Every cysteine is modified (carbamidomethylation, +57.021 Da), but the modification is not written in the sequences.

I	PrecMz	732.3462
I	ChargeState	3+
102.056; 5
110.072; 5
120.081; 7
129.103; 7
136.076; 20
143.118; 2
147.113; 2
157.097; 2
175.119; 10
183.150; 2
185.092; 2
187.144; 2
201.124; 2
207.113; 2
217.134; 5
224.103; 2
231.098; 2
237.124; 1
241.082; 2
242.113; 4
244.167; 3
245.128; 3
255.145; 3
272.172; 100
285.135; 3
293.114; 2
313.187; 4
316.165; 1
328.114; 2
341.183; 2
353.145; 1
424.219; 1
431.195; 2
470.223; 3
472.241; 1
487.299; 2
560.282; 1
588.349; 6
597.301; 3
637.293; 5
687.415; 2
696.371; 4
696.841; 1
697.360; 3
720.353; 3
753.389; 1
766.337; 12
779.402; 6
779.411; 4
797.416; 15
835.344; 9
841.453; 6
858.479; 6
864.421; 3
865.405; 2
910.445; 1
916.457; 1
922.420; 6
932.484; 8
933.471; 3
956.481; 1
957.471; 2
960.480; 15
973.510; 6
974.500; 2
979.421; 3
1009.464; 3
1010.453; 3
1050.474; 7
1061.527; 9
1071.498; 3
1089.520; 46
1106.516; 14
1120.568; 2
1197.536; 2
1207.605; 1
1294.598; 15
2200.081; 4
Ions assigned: 175.119: y1 | 272.172: y2 | 637.293: y5 | 766.337: y6 | 865.405: y7 | 922.420: y8 | 1009.464: y9 | 1106.516: y10 | 597.301: b5 | 696.371: b6 | 797.416: b7 | 960.480: b8 | 1089.520: b9 | 255.145: y2-NH3 | 779.402: b7-H2O | 183.150: a2 | 932.484: a8 | 1061.527: a9 | 129.103: internal-GV-CO | 157.097: internal-GV | 185.092: internal-PS | 201.124: internal-VT | 224.103: internal-PSG-H2O | 242.113: internal-PSG | 293.114: internal-YE | 341.183: internal-PSGV | 470.223: internal-PSGVE | 102.056: immonium E | 136.076: immonium Y
Sequences that fit:
1) PIDRDVTYEPSGVESYDPR (99%)
Bond coverage: 12 of 18; Source protein: Acetyl-CoA carboxylase, putative (Tb08.10K10.720, Q57YR7); Residues: 1776-1794; Neutral mass: 2194.017 Da; Residues whose order the peaks leave open: P1-D5, S15-D17

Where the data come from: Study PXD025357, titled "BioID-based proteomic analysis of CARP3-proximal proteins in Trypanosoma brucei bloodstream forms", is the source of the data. The sample comes from Trypanosoma brucei. Recorded for this sample: material: cells; time: bloodstream form. Enzyme: trypsin. Source instrument: Q Exactive. Peaks come from MaxQuant's processed lists, in which most multiply charged fragments are given as 1+.